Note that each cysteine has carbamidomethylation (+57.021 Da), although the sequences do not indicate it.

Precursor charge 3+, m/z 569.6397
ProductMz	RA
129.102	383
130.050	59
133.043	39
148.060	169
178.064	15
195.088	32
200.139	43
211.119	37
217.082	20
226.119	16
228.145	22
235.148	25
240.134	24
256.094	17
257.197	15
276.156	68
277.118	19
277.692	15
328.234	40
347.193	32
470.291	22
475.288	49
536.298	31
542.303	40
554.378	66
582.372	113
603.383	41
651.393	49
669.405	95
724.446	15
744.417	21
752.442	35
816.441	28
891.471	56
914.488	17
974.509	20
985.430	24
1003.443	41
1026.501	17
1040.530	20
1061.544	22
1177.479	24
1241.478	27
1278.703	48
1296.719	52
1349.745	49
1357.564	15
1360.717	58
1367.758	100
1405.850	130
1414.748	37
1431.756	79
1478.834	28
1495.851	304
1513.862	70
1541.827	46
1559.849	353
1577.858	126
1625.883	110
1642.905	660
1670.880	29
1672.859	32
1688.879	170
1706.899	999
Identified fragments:
y1 148.060
y2 276.156
y3 347.193
y4 475.288
y5 603.383
y7 891.471
b2 228.145
b4^2+ 235.148
b5 582.372
b6 669.405
b7 816.441
b11 1360.717
b12 1431.756
b13 1559.849
y1-18 130.050
y8-64 974.509
y9-64 1061.544
b2-17 211.119
b6-18 651.393
b7-64 752.442
b9-64 1040.530
b11-64 1296.719
b12-64 1367.758
b13-64 1495.851
b13-18 1541.827
a5 554.378
prec 1706.899
int. KKA 328.234
immonium C(cam) 133.043
Match: ARLQISM[+15.9949]CQKKAKE [confident, 99%]
Molecular formula: C70H127N23O22S2
Calculated monoisotopic mass: 1705.8967 Da
Neutral mass: 1705.897 Da

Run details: Taxonomy: Homo sapiens. Affinity- and ion-exchange-purified Sgk3 was reduced, alkylated with iodoacetamide, digested with GluC in urea/ammonium bicarbonate, and desalted on C18 stagetips. Nano-LC on a C18 column with a 60 min gradient, then data-dependent HCD on a Q Exactive HF or HF-X. Conditions of this sample: strain: HEK 293T cells (expression host); material: purified recombinant Sgk3 protein; extract: GluC digest. The sample was digested using Glu-C. Fragment peaks have been charge-reduced to 1+ wherever their charge could be determined.